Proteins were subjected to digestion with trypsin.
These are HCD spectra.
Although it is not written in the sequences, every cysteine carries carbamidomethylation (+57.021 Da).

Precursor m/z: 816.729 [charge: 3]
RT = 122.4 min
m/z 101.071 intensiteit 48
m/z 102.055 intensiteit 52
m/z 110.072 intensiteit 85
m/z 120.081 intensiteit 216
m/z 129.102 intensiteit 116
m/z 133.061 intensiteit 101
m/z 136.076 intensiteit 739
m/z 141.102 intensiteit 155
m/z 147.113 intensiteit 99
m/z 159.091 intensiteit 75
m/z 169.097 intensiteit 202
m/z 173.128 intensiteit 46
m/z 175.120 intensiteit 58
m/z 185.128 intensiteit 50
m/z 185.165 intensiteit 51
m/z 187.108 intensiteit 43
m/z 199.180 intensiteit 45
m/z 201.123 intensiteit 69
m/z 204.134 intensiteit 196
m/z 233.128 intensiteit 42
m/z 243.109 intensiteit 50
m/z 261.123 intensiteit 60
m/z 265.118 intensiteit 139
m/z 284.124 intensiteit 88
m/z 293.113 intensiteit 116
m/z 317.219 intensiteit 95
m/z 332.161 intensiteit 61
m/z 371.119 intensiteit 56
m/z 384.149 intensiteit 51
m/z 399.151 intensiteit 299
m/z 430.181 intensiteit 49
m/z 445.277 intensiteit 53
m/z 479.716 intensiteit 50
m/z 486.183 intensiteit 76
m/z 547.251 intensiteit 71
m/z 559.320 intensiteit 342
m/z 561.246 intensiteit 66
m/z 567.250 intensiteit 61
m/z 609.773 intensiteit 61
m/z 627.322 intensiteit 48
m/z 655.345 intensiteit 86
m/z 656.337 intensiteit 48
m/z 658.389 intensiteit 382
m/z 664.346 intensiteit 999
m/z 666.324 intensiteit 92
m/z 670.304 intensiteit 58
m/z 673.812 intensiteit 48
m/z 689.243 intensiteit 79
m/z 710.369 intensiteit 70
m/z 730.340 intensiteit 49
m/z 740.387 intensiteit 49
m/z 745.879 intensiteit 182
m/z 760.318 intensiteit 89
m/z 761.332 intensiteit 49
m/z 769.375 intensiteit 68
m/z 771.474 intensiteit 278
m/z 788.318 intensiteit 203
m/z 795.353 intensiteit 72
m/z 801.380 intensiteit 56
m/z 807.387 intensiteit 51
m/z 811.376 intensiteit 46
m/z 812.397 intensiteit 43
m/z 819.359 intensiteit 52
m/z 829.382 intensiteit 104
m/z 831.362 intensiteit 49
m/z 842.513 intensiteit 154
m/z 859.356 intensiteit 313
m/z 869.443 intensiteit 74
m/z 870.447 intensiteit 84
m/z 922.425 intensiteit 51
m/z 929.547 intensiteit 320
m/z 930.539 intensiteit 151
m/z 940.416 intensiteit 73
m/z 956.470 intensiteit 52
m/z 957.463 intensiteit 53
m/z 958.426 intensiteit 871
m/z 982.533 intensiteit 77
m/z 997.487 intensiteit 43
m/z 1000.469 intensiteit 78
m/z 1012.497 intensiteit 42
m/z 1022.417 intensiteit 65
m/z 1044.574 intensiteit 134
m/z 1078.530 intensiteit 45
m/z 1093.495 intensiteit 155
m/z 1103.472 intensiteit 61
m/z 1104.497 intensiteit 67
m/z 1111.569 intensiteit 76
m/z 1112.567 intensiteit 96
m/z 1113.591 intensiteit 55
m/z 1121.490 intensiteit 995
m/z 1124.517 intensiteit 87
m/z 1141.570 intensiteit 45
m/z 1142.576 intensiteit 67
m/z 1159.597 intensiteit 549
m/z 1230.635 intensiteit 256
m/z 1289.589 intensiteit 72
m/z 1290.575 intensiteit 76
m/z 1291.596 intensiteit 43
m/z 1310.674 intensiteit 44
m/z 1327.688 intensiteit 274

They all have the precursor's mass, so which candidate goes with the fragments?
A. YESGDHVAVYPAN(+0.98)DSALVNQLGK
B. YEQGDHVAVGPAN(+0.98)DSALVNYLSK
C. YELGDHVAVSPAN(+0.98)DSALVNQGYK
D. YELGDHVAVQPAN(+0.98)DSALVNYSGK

A, i.e. YESGDHVAVYPAN(+0.98)DSALVNQLGK. b and y ions matched in the spectrum: 28 for A, 4 for B, 3 for C and 4 for D.

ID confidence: 0.99
Matched peaks: y1 147.11; y2 204.13; y3 317.22; y4 445.28; y5 559.32; y6 658.39; y7 771.47; y8 842.51; y9 929.55; y10 1044.57; y11 1159.60; y12 1230.64; y13 1327.69; y13++ 664.35; y14++ 745.88; y21++ 1078.53; b2 293.11; b6 689.24; b7 788.32; b8 859.36; b8++ 430.18; b9 958.43; b9++ 479.72; b10 1121.49; b10++ 561.25; b11++ 609.77; b12 1289.59; b14++ 760.32; y1-H2O 129.10; y2-NH3 187.11; y11-H2O 1141.57; y11-NH3 1142.58; y13-NH3 1310.67; y13-H2O++ 655.35; b9-H2O 940.42; b10-H2O 1103.47; a2 265.12; a8 831.36; a10 1093.50; internal-PA-CO 141.10; internal-PA 169.10; internal-AL 185.13; internal-YP-CO 233.13; internal-NQ 243.11; internal-YP 261.12; internal-PAN(+0.98) 284.12; internal-YPA 332.16; internal-PAN(+0.98)D 399.15; internal-PAN(+0.98)DS 486.18; imm Q 101.07; imm E 102.06; imm H 110.07; imm Y 136.08